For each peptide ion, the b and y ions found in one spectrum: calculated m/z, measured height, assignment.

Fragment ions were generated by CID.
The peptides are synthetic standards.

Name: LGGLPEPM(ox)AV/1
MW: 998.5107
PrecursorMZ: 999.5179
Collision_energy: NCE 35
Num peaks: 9
336.159 1 y3
433.212 74 y4
567.314 14 b6
659.307 100 y6
772.391 5 y7
811.402 9 b8
829.412 7 y8
882.439 19 b9
886.434 2 y9

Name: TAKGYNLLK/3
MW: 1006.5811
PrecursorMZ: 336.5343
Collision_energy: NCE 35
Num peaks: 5
260.197 33 y2
318.161 22 b6^2
373.281 33 y3
418.255 89 y7^2
453.774 100 y8^2

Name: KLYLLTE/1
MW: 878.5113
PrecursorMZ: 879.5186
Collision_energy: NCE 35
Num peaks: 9
249.108 2 y2
362.192 2 y3
405.250 6 b3
475.276 4 y4
518.334 26 b4
631.418 100 b5
638.340 6 y5
732.465 54 b6
751.424 4 y6

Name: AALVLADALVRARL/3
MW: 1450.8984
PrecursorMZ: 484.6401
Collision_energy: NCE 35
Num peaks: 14
143.081 2 b2
256.166 16 b3
307.708 2 y5^2
355.234 23 b4
364.250 2 y6^2
399.769 7 y7^2
457.283 14 y8^2
468.318 14 b5
492.801 39 y9^2
539.355 3 b6
549.343 100 y10^2
598.877 61 y11^2
655.419 56 y12^2
690.938 2 y13^2

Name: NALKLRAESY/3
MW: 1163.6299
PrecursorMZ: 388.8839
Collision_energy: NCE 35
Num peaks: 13
182.081 29 y1
186.087 15 b2
269.113 11 y2
270.679 2 b5^2
299.171 5 b3
348.729 3 b6^2
369.693 32 y6^2
433.740 5 y7^2
448.769 17 b8^2
469.193 5 y4
490.282 100 y8^2
492.285 78 b9^2
525.801 23 y9^2

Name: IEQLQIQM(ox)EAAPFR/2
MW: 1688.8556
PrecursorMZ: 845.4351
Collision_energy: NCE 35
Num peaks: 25
371.193 8 b3
419.240 92 y3
483.229 3 y8^2
484.277 7 b4
490.277 43 y4
539.771 2 y9^2
561.314 12 y5
603.800 3 y10^2
612.335 13 b5
660.342 7 y11^2
690.357 17 y6
724.372 25 y12^2
725.419 23 b6
788.893 23 y13^2
837.392 67 y7
853.478 3 b7
965.451 37 y8
1000.513 10 b8
1078.535 25 y9
1129.556 15 b9
1200.593 35 b10
1206.594 22 y10
1271.630 100 b11
1319.678 10 y11
1515.751 12 b13

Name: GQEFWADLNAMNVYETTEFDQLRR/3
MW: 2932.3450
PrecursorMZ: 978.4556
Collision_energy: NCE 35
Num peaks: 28
315.130 3 b3
417.733 2 y6^2
462.198 5 b4
572.363 4 y4
583.302 2 y9^2
647.823 2 y10^2
648.278 11 b5
719.315 8 b6
729.355 7 y11^2
778.889 2 y12^2
834.458 5 y6
835.910 14 y13^2
901.431 23 y14^2
936.949 14 y15^2
947.426 18 b8
963.501 6 y7
993.971 47 y16^2
1050.513 32 y17^2
1061.469 3 b9
1064.548 2 y8
1108.026 66 y18^2
1132.506 4 b10
1143.545 100 y19^2
1165.596 2 y9
1236.584 74 y20^2
1263.546 2 b11
1374.640 3 y22^2
1377.589 2 b12

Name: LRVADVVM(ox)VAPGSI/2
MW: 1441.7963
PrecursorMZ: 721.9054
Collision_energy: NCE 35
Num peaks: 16
373.208 47 y4
444.245 15 y5
500.286 3 b9^2
535.805 7 b10^2
543.314 1 y6
584.331 2 b11^2
612.842 2 b12^2
654.393 3 b6
656.358 13 b13^2
665.363 3 y13^2
690.349 7 y7
753.462 5 b7
789.417 1 y8
900.497 4 b8
999.566 23 b9
1070.603 100 b10

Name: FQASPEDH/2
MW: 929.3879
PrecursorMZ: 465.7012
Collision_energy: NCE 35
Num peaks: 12
156.077 1 y1
271.104 2 y2
276.134 56 b2
347.171 13 b3
392.167 5 y7^2
400.146 1 y3
434.203 7 b4
497.199 15 y4
584.231 22 y5
655.268 100 y6
660.299 2 b6
775.326 1 b7

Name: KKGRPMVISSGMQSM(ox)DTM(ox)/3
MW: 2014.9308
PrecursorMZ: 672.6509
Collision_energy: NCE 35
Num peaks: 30
267.101 11 y2
314.219 1 b3
382.128 4 y3
399.244 8 b7^2
455.786 22 b8^2
470.320 2 b4
499.302 12 b9^2
529.163 5 y4
542.818 27 b10^2
567.373 4 b5
571.329 14 b11^2
616.195 15 y5
636.849 35 b12^2
698.413 1 b6
700.879 66 b13^2
744.254 16 y6
797.481 4 b7
817.912 52 b15^2
851.867 4 y15^2
875.294 88 y7
880.378 5 y16^2
910.565 2 b8
925.950 100 b17^2
932.316 4 y8
944.425 8 y17^2
997.598 2 b9
1019.348 2 y9
1084.630 4 b10
1106.380 4 y10
1219.464 1 y11

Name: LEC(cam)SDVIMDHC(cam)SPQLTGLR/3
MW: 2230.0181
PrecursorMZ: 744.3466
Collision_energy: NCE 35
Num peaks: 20
243.134 4 b2
392.737 2 y7^2
403.165 3 b3
446.272 1 y4
559.356 2 y5
584.798 4 y10^2
605.224 1 b5
642.312 3 y11^2
704.292 2 b6
707.832 15 y12^2
724.286 3 b12^2
764.374 12 y13^2
784.468 4 y7
813.908 8 y14^2
817.376 2 b7
871.500 10 y8
914.938 25 y16^2
994.953 100 y17^2
1031.530 2 y9
1059.474 8 y18^2

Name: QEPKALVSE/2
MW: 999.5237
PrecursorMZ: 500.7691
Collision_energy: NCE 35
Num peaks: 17
148.060 11 y1
235.092 100 y2
242.132 2 b4^2
258.108 21 b2
334.161 17 y3
355.161 2 b3
372.219 58 y7^2
383.727 2 b7^2
427.243 7 b8^2
447.245 6 y4
483.256 37 b4
518.282 4 y5
646.377 2 y6
667.377 3 b6
743.430 70 y7
766.446 19 b7
853.478 4 b8